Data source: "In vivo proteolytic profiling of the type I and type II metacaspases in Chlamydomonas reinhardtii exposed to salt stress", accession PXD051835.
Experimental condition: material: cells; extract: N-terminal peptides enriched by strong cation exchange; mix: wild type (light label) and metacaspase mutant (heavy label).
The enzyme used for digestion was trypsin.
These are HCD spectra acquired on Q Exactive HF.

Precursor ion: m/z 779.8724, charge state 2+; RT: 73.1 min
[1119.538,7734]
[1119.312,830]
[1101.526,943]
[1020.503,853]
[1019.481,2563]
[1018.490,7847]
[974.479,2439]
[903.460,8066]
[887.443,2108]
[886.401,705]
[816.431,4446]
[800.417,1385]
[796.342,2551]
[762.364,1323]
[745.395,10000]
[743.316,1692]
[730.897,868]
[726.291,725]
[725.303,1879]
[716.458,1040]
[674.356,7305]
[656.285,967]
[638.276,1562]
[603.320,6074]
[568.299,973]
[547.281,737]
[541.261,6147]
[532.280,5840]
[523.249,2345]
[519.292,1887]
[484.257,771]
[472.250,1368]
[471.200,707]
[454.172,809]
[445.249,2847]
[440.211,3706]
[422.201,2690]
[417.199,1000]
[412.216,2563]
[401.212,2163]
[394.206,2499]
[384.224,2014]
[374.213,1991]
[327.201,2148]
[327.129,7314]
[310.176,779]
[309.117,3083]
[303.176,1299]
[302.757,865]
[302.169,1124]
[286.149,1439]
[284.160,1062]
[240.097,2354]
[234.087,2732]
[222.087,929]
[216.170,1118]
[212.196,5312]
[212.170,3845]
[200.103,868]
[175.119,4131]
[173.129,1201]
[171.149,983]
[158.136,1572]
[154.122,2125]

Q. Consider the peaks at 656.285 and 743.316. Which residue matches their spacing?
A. A gap of 87.031 fits serine (S), residue mass 87.032.

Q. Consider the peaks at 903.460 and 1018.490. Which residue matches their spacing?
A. The peaks are 115.030 apart, matching aspartate (D) with residue mass 115.027.

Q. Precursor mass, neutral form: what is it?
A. In daltons, 1557.730, from (m/z − 1.00728) × 2.

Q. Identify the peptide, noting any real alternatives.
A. [-17.0265]-QQSLTDSAAAASAAQR
Certainty: 99%
Runners-up: none

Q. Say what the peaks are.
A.
mz,ion
175.119,y1
303.176,y2
374.213,y3
445.249,y4
532.280,y5
603.320,y6
674.356,y7
745.395,y8
816.431,y9
903.460,y10
1018.490,y11
1119.538,y12
240.097,b2
327.129,b3
440.211,b4
541.261,b5
656.285,b6
743.316,b7
286.149,y2-NH3
1101.526,y12-H2O
222.087,b2-H2O
309.117,b3-H2O
422.201,b4-H2O
523.249,b5-H2O
638.276,b6-H2O
725.303,b7-H2O
726.291,b7-NH3
796.342,b8-H2O
412.216,a4
200.103,int AQ
284.160,int SLT-H2O
302.169,int SLT
417.199,int SLTD

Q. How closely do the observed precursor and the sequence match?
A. With a calculated m/z of 779.8764, the error comes to -5.2 ppm.